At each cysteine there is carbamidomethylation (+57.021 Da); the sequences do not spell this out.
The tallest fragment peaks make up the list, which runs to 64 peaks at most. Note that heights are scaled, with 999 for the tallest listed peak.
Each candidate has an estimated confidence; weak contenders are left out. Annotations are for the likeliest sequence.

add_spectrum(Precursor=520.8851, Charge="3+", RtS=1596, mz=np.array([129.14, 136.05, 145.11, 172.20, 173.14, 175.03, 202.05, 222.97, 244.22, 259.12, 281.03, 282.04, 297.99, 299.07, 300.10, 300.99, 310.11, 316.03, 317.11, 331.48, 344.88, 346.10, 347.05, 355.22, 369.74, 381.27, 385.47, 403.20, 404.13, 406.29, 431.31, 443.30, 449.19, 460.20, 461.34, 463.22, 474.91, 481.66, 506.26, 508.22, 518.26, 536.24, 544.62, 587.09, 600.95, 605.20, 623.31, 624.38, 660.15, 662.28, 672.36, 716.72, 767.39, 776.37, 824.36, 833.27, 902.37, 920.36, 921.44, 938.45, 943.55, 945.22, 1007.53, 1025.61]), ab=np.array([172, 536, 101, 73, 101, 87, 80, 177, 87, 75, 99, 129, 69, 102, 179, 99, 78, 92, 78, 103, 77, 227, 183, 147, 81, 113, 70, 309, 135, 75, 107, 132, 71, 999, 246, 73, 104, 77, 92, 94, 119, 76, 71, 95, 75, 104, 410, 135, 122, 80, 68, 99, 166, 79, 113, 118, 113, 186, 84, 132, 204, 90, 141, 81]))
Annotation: y1+ at 175.03; y4+ at 346.10; y5+ at 403.20; y6+ at 460.20; y9+ at 767.39; y10+ at 824.36; b2+ at 145.11; b3+ at 202.05; b4+ at 259.12; b5+ at 316.03; b7+ at 536.24; b7-H2O+ at 518.26; b9-H2O+ at 662.28; b11-H2O+ at 776.37; a7+ at 508.22; b8-H2O+ or y7-H2O+ at 605.20; y7+ or b8+ at 623.31; y12+ or b13+ at 938.45; Y immonium at 136.05; y6+ M+1 at 461.34
Shortlist:
1. SGGGGGYSGGGGSYGGGGGR | very high, 99%
Modifications: none; Chemical formula: C61H89N23O26; Calculated mass: 1559.6349 Da; Error: -0.9 ppm; Explained intensity: 46%; Residues whose order the peaks leave open: S1-G2, G6-Y7, S8-G10, G12-Y14

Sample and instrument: Taxon: Arabidopsis thaliana. Conditions of this sample: treatment: CLE45 peptide; material: roots; dose: 20 nM; time: 3 h treatment; extract: anti-GFP immunoprecipitate, gel lane 15-250 kDa. Protease for the digest: trypsin. The instrument used was Orbitrap Fusion. MS2 resolution: low (0.5 m/z tolerance).